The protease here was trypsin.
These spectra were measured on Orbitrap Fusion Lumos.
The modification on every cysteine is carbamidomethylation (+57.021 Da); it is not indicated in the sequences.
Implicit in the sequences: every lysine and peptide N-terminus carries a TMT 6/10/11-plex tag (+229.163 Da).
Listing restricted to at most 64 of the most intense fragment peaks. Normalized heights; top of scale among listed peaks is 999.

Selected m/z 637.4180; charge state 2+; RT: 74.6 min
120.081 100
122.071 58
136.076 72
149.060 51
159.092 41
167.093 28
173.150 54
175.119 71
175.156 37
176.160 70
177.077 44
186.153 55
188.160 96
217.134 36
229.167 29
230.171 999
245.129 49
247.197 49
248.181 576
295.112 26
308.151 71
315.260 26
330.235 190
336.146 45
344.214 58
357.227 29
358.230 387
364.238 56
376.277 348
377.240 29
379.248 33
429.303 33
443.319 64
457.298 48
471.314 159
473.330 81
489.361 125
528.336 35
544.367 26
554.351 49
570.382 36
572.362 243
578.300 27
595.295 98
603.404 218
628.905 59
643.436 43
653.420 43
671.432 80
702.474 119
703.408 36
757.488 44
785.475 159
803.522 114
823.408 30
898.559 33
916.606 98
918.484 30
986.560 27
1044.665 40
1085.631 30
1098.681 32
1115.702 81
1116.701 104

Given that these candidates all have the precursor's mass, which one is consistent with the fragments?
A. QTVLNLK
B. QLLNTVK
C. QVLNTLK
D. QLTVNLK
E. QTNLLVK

Answer: D
b and y ions matched: 8 for A, 6 for B, 8 for C, 12 for D and 4 for E.

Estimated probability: 99%
Ion assignments:
mz,ion
230.171,whole tag
330.235,a1
358.230,b1
376.277,y1
443.319,a2
471.314,b2
489.361,y2
544.367,a3
554.351,b3-H2O
572.362,b3
603.404,y3
628.905,p-NH3²⁺
643.436,a4
653.420,b4-H2O
671.432,b4
702.474,y4
785.475,b5
803.522,y5
898.559,b6
916.606,y6